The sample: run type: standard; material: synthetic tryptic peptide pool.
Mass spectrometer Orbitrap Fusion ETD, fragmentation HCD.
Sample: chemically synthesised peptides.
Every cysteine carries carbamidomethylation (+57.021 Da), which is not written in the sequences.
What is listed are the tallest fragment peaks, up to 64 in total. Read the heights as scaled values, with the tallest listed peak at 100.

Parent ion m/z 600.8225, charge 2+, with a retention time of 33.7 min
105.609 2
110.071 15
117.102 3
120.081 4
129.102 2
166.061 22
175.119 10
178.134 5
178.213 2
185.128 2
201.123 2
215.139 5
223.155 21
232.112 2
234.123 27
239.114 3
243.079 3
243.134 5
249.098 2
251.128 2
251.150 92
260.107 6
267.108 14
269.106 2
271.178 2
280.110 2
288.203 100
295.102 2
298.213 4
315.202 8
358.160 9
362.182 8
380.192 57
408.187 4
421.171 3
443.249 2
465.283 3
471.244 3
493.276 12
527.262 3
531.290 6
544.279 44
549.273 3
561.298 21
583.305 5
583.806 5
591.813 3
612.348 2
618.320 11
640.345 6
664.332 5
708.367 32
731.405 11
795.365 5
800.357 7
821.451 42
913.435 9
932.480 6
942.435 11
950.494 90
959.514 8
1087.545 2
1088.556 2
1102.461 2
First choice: LHELFGTDIR, probability 99%
Modified residues: none; Matched intensity: 76%; Neutral mass: 1199.630 Da; Peptide ends: one end was not made by the enzyme; Stretches of unproven order: G6-D8
Matched peaks: imm. H = 110.071 | imm. F = 120.081 | y1 = 175.119 | int. EL-CO = 215.139 | a2 = 223.155 | int. HE-CO = 239.114 | int. EL = 243.134 | int. HE-H2O = 249.098 | b2 = 251.150 | int. HE = 267.108 | y2-NH3 = 271.178 | y2 = 288.203 | b3-H2O = 362.182 | b3 = 380.192 | int. FGTD = 421.171 | a4 = 465.283 | b4 = 493.276 | int. HELF = 527.262 | y9^2 = 544.279 | y5 = 561.298 | parent-H2O^2 = 591.813 | a5 = 612.348 | b5 = 640.345 | y6 = 708.367 | y7 = 821.451 | b8 = 913.435 | y8-H2O = 932.480 | y8 = 950.494 | y9 = 1087.545 | y9 13C = 1088.556